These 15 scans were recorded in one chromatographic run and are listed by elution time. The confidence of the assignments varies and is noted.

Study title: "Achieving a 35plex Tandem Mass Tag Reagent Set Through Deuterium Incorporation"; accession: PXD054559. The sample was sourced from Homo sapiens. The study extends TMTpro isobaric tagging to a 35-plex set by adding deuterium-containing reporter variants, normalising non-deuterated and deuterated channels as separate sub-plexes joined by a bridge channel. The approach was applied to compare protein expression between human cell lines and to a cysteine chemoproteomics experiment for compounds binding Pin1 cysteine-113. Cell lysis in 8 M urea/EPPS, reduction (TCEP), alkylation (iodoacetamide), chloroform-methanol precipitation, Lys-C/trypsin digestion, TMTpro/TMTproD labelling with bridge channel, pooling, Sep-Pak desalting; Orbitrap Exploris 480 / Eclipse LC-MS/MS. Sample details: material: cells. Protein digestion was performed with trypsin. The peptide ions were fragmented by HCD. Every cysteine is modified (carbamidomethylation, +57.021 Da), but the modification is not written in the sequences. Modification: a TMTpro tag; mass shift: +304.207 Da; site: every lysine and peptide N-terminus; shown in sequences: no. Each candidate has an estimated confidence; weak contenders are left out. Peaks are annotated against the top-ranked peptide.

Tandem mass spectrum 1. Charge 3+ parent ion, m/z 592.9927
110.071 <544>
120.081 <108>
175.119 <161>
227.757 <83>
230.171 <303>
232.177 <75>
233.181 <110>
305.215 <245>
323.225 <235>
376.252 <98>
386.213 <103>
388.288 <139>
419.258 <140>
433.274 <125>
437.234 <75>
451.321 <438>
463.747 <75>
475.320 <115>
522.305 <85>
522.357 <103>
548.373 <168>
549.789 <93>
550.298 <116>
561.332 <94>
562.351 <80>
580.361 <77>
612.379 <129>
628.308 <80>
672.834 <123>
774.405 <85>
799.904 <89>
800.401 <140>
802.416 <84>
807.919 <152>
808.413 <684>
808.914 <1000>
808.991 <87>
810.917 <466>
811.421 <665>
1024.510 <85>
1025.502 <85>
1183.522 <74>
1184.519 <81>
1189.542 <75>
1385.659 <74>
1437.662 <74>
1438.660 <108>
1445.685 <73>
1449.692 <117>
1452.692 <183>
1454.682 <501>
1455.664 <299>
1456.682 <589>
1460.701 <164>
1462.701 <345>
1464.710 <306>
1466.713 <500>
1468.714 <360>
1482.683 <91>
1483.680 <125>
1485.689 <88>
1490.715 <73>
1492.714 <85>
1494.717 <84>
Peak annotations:
y1: 451.321
y2: 522.357
y5^2+: 437.234
b1: 433.274
b2: 561.332
y7-17^2+: 549.789
intact tag: 305.215
Peptide call: QQTLEAEEAK and a sodium ion in place of a proton (+21.982 Da), position not fixed by the fragments, low

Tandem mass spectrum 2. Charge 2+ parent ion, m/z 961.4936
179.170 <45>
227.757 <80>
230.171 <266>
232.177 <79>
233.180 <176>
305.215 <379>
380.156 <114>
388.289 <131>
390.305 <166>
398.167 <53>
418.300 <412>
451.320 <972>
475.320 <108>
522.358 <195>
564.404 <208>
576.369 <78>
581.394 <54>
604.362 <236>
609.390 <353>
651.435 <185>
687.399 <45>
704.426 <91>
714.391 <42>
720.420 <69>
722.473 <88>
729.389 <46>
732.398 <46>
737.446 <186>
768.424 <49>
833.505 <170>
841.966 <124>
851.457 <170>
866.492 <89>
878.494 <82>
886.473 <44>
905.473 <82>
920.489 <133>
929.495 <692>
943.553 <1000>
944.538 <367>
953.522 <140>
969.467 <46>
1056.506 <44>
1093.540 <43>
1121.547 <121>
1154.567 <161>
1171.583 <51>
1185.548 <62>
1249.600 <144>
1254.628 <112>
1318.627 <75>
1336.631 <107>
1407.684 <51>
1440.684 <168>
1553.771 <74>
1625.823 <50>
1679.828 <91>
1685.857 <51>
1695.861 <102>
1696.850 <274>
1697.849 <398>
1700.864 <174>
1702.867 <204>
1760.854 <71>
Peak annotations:
y1: 451.320
y2: 522.358
y3: 609.390
y4: 737.446
y5: 866.492
y6: 953.522
y7: 1171.583
y8: 1318.627
b1: 418.300
b2: 475.320
b3: 604.362
b5: 969.467
b6: 1056.506
b7: 1185.548
y4-17: 720.420
y7-17: 1154.567
y8-64: 1254.628
y10-64: 1440.684
b4-64: 687.399
b5-64: 905.473
b7-64: 1121.547
b8-64: 1249.600
b9-64: 1336.631
a1: 390.305
a3: 576.369
prec-64^2+: 929.495
intact tag: 305.215
Peptide call: LGEM[Oxidation]W[Dioxidation]SEQSAK, high
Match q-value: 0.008

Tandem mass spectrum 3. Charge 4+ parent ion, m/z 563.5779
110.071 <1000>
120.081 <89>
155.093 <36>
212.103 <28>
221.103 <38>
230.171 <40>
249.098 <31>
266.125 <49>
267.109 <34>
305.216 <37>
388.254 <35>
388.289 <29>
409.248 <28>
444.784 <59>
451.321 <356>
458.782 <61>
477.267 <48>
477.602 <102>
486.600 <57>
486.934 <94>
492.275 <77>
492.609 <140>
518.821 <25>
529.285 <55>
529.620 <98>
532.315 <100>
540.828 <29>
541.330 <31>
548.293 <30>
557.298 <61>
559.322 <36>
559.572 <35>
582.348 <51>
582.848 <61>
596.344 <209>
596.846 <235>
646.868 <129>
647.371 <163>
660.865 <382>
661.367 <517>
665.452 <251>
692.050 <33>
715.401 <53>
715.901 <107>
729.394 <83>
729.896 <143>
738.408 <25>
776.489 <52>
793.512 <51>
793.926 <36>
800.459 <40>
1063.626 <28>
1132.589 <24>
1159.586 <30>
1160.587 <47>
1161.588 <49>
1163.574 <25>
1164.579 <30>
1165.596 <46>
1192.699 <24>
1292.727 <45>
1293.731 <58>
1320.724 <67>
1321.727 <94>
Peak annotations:
y1: 451.321
y3: 665.452
y4: 793.512
b4^2+: 409.248
b5^2+: 458.782
b6: 1063.626
b6^2+: 532.315
b7^2+: 596.344
b8: 1320.724
b8^2+: 660.865
b9^2+: 729.394
b9^3+: 486.600
b10^3+: 529.285
y4-17: 776.489
y4-18^2+: 388.254
b4-17: 800.459
a8: 1292.727
int EH-18: 249.098
int HQ: 266.125
int EH: 267.109
imm(H): 110.071
imm(F): 120.081
intact tag: 305.216
b9^3+ M+1: 486.934
b10^3+ M+1: 529.620
b7^2+ M+1: 596.846
b8^2+ M+1: 661.367
b9^2+ M+1: 729.896
a8 M+1: 1293.731
b8 M+1: 1321.727
Peptide call: LRENVFQEHQTLK isolated at M+1, very high
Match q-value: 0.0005

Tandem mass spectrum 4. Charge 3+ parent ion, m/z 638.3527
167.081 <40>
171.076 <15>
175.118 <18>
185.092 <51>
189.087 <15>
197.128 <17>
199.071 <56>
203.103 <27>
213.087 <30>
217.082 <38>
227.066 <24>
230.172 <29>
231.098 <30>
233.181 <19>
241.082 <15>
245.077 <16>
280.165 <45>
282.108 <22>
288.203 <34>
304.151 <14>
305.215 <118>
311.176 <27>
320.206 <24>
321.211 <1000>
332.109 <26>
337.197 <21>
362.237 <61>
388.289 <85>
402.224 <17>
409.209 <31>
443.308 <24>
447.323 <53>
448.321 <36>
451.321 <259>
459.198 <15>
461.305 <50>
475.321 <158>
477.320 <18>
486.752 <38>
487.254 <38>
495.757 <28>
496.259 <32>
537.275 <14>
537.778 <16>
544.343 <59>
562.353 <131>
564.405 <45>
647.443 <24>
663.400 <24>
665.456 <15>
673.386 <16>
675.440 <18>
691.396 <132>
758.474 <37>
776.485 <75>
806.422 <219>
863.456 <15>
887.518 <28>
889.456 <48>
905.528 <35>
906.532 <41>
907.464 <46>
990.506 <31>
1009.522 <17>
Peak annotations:
y1: 451.321
y2: 564.405
y3: 665.456
y4: 776.485
y5: 905.528
b1: 362.237
b2: 475.321
b3: 562.353
b4: 691.396
b5: 806.422
b6: 907.464
y3-18: 647.443
y4-18: 758.474
y5-18: 887.518
b3-18: 544.343
b4-18: 673.386
b6-18: 889.456
b7-18: 990.506
a2: 447.323
a4: 663.400
int SED: 332.109
intact tag: 305.215
y5 M+1: 906.532
Peptide call: GLSEDTTEE[Dehydrated]TLK, low; else GLSEDTTEET[Dehydrated]LK, very low
Too few site-determining ions to place the modification firmly.

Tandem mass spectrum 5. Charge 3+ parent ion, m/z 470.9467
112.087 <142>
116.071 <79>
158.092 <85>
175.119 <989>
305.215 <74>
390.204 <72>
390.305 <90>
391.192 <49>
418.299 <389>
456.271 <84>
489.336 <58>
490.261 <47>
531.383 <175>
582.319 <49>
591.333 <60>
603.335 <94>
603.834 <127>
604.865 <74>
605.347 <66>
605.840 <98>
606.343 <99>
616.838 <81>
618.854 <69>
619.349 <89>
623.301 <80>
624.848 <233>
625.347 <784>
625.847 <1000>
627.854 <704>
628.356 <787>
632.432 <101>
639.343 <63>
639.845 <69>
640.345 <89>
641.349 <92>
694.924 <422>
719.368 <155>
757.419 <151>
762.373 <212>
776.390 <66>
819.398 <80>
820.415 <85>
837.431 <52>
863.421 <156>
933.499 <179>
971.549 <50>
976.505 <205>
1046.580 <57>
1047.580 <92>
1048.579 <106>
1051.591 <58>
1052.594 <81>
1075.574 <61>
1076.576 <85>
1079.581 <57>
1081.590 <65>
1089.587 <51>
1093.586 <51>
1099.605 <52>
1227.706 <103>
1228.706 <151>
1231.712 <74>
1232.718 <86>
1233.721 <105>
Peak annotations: nothing assigned
Peptide call: unknown

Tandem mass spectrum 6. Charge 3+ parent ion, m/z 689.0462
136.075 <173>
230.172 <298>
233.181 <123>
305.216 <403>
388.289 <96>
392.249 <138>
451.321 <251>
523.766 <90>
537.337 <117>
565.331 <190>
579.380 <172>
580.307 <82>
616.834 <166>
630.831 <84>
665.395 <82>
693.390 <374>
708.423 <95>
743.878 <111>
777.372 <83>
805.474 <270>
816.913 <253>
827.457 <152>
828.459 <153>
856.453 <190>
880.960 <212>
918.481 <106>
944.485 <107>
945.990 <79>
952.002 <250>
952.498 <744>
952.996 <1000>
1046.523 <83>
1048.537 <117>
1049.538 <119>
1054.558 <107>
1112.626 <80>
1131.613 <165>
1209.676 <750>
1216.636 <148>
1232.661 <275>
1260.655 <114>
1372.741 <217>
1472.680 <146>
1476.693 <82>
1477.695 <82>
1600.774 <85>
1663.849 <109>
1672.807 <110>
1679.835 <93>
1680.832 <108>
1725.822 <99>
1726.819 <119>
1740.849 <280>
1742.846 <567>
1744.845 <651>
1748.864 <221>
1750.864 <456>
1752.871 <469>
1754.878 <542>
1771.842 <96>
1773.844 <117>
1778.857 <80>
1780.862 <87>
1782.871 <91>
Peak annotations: nothing assigned
Peptide call: no peptide assigned

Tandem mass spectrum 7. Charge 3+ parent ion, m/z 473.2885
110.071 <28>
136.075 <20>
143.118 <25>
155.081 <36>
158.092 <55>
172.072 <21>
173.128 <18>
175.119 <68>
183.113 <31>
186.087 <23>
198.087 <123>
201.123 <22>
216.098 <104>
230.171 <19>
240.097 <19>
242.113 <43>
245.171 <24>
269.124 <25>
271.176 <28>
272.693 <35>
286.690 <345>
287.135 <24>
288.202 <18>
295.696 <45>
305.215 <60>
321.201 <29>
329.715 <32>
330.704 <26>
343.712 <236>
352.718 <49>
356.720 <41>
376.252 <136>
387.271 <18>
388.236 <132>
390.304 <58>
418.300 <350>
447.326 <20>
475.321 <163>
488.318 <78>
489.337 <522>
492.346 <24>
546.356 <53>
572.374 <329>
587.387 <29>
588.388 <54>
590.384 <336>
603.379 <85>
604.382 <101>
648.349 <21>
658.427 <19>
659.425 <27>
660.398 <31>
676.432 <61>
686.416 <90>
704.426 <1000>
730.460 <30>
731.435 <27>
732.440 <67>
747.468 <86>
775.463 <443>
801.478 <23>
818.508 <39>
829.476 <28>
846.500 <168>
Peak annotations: nothing assigned
Peptide call: no reliable match

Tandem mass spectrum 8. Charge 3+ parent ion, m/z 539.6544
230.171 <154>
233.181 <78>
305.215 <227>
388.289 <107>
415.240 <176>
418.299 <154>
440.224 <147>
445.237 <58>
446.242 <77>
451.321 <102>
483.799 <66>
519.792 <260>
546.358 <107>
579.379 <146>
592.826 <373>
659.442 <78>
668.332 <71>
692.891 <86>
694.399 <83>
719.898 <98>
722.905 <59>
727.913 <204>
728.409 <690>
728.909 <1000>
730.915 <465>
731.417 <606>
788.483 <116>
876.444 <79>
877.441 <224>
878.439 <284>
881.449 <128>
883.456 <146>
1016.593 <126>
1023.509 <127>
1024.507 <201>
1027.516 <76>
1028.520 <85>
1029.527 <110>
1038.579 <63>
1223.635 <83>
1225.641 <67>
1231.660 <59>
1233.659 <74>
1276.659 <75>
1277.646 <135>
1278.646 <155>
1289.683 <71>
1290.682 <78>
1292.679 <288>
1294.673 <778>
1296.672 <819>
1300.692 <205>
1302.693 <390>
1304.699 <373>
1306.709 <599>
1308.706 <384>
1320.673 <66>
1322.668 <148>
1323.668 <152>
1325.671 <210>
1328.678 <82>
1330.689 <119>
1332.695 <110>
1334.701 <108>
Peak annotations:
y1: 451.321
y2: 579.379
y4^2+: 415.240
b1: 418.299
b2: 546.358
b3: 659.442
b4: 788.483
b6: 1038.579
intact tag: 305.215
Peptide call: LQLEIDQK + a sodium ion in place of a proton (+21.982 Da) (site open), low

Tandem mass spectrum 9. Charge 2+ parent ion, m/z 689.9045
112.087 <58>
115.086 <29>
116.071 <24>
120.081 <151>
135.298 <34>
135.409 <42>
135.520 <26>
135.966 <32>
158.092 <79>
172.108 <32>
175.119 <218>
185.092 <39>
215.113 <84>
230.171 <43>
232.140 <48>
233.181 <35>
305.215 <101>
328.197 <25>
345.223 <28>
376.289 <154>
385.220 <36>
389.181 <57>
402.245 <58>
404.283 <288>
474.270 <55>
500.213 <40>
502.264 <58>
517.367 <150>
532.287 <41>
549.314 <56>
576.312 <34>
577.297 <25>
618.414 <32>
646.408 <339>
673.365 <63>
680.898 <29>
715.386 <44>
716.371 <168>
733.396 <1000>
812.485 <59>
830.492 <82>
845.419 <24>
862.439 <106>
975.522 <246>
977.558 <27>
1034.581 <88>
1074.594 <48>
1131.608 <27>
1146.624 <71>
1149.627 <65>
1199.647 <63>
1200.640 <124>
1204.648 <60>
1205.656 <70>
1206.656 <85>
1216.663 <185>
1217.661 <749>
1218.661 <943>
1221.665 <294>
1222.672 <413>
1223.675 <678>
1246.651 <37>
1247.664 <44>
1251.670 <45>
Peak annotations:
y1: 175.119
y2: 232.140
y3: 345.223
y4: 402.245
y5: 549.314
y7: 733.396
y8: 862.439
y9: 975.522
b1: 404.283
b2: 517.367
b3: 646.408
b5: 830.492
b6: 977.558
b7: 1034.581
y1-17: 158.092
y2-17: 215.113
y3-17: 328.197
y4-17: 385.220
y5-17: 532.287
y7-18: 715.386
y7-17: 716.371
y8-17: 845.419
b5-18: 812.485
a1: 376.289
a3: 618.414
prec-18^2+: 680.898
int PS: 185.092
int PSFG: 389.181
int PSFGL: 502.264
imm(R-17): 112.087
imm(F): 120.081
intact tag: 305.215
Peptide call: VIEPSFGLGR, very high
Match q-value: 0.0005

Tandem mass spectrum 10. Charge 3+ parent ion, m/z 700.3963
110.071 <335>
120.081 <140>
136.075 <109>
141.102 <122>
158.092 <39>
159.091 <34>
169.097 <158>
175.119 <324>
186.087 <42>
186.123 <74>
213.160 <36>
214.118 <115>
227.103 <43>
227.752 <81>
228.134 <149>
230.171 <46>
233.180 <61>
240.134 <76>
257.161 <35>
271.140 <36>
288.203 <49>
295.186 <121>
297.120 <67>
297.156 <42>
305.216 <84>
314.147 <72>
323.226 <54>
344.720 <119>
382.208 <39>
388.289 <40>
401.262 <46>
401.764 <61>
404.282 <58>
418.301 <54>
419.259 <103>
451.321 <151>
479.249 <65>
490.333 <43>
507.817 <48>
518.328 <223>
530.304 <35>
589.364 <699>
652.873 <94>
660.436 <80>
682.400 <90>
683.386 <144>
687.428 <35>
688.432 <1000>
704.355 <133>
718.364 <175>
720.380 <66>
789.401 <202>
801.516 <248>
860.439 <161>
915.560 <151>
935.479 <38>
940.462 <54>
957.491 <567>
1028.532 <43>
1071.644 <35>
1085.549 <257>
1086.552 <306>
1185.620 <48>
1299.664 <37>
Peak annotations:
y1: 175.119
y5: 530.304
y7: 718.364
y8: 789.401
y9: 860.439
y10: 957.491
y10^2+: 479.249
y11: 1028.532
y12: 1085.549
b1: 419.259
b2: 518.328
b3: 589.364
b4: 688.432
b5: 801.516
b6: 915.560
b8: 1071.644
y1-17: 158.092
y2-17: 257.161
y10-17: 940.462
a2: 490.333
a4: 660.436
int AP-28: 141.102
int AP: 169.097
int NA: 186.087
int NV-28: 186.123
int VI: 213.160
int NV: 214.118
int IN: 228.134
int APA: 240.134
int NVG: 271.140
int GAPA: 297.156
intact tag: 305.216
y12 M+1: 1086.552
Peptide call: NVAVINVGAPAAGMNAAVR, very high
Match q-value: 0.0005

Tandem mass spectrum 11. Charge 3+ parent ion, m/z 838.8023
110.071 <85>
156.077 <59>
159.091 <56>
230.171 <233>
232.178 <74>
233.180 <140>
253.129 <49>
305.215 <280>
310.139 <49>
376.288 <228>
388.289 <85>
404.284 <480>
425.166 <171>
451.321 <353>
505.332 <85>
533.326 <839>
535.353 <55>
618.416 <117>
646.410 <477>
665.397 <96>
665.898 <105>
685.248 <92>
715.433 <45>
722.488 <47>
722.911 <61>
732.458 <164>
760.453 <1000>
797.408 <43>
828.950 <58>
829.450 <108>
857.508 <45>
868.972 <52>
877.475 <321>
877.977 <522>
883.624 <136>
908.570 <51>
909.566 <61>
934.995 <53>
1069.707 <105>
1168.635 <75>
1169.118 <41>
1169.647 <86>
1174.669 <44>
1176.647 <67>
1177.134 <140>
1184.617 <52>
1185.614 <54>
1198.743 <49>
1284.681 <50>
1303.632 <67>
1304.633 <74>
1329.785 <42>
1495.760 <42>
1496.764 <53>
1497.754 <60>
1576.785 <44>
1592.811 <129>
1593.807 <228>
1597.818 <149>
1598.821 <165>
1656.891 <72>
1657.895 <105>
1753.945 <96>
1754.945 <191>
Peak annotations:
y1: 451.321
y2: 883.624
y3: 1069.707
y3^2+: 535.353
y4: 1198.743
y5: 1329.785
y5^2+: 665.397
y6^2+: 722.911
y8: 1656.891
y8^2+: 828.950
y9: 1753.945
y9^2+: 877.475
b1: 404.284
b2: 533.326
b3: 646.410
b4: 760.453
b5: 857.508
b8: 1184.617
a1: 376.288
a2: 505.332
a3: 618.416
a4: 732.458
int PPD: 310.139
int PPDD: 425.166
int PPDDME: 685.248
imm(W): 159.091
intact tag: 305.215
y5^2+ M+1: 665.898
y8^2+ M+1: 829.450
y9^2+ M+1: 877.977
b8 M+1: 1185.614
y8 M+1: 1657.895
y9 M+1: 1754.945
Peptide call: VEINPPDDMEWKK isolated at M+1, very high
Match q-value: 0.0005

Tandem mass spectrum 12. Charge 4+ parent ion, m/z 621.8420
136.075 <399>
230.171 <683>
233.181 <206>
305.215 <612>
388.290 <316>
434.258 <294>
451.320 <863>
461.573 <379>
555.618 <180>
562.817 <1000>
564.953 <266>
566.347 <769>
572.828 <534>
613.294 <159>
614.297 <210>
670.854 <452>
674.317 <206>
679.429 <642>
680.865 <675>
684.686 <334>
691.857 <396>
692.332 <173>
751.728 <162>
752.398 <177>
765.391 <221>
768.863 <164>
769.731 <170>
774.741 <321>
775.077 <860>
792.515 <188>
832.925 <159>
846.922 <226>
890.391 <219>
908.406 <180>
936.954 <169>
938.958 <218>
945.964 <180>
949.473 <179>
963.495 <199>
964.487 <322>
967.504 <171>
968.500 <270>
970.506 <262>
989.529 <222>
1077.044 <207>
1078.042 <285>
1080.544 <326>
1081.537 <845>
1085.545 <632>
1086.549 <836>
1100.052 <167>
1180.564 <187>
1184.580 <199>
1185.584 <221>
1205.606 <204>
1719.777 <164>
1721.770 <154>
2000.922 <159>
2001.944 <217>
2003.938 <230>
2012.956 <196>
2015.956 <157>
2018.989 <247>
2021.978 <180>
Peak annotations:
y1: 451.320
y2: 566.347
y3: 679.429
y4: 792.515
y8^2+: 670.854
b1: 434.258
b4^2+: 572.828
b6^2+: 691.857
b7^2+: 765.391
b8^2+: 846.922
imm(Y): 136.075
intact tag: 305.215
Peptide call: EKYDTDFYILDK plus a sodium ion in place of a proton (+21.982 Da), site not determined, high

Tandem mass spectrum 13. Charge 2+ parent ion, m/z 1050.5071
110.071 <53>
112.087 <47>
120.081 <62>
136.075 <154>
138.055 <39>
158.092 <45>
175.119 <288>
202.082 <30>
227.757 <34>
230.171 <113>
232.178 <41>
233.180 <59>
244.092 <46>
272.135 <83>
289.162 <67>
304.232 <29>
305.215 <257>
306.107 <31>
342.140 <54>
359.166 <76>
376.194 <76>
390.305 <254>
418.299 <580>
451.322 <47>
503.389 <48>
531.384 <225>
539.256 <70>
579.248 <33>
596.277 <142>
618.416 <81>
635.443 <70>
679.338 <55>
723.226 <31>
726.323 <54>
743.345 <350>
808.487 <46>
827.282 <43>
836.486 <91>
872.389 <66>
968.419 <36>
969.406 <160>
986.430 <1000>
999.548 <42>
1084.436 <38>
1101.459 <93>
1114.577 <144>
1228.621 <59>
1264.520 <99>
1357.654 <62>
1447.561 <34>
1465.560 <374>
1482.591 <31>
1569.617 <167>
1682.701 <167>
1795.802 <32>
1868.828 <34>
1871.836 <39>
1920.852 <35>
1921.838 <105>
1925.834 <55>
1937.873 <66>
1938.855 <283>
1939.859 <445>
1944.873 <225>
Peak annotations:
y1: 175.119
y2: 289.162
y3: 376.194
y4: 539.256
y5: 596.277
y6: 743.345
y7: 872.389
y8: 986.430
y9: 1101.459
y10: 1264.520
y11: 1482.591
y12: 1569.617
y13: 1682.701
b1: 418.299
b2: 531.384
b3: 618.416
b4: 836.486
b5: 999.548
b6: 1114.577
b7: 1228.621
b8: 1357.654
y1-17: 158.092
y2-17: 272.135
y3-17: 359.166
y5-17: 579.248
y6-17: 726.323
y8-18: 968.419
y8-17: 969.406
y9-17: 1084.436
y11-17: 1465.560
a1: 390.305
a2: 503.389
a4: 808.487
int SN: 202.082
int NE: 244.092
int SW[Dioxidation]: 306.107
imm(R-17): 112.087
imm(F): 120.081
imm(Y): 136.075
intact tag: 305.215
Peptide call: LISW[Dioxidation]YDNEFGYSNR, high
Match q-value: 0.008

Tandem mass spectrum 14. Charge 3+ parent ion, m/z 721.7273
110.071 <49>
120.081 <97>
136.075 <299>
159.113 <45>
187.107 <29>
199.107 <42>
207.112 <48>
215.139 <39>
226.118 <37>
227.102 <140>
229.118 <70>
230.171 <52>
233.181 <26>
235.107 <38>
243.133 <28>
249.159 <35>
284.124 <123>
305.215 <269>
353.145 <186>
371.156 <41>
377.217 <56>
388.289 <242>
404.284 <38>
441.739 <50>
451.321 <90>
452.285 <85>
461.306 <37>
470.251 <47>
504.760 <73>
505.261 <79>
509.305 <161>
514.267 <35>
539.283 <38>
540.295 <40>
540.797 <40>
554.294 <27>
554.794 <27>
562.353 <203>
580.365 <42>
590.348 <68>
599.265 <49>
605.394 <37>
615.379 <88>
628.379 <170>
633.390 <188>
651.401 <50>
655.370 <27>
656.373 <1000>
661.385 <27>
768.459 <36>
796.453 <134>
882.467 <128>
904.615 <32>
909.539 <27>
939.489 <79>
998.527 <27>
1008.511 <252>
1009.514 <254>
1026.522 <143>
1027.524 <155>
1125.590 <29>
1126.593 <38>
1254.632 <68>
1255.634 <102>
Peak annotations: nothing assigned
Peptide call: no confident match

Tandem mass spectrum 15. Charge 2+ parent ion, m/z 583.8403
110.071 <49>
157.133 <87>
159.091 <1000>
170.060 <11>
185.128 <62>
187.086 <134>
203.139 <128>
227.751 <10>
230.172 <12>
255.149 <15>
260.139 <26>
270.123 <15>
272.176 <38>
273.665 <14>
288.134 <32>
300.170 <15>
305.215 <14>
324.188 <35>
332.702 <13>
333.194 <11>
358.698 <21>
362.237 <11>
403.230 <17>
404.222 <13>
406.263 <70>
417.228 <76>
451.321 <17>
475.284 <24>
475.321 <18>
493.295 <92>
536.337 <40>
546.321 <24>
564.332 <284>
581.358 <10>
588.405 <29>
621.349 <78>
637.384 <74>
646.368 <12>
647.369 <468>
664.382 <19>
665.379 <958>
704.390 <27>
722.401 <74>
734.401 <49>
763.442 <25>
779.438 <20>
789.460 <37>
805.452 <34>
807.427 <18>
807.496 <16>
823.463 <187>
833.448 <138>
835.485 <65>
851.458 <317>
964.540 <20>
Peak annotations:
y2: 203.139
b1: 406.263
b2: 493.295
b3: 564.332
b4: 665.379
b5: 851.458
b6: 964.540
y2-18: 185.128
b2-18: 475.284
b3-18: 546.321
b4-18: 647.369
b5-18: 833.448
a3: 536.337
a4: 637.384
a5: 823.463
int TW-28: 260.139
int TW-18: 270.123
int WL-28: 272.176
int TW: 288.134
int WL: 300.170
imm(W): 159.091
intact tag: 305.215
Peptide call: TSATWLAL, very high
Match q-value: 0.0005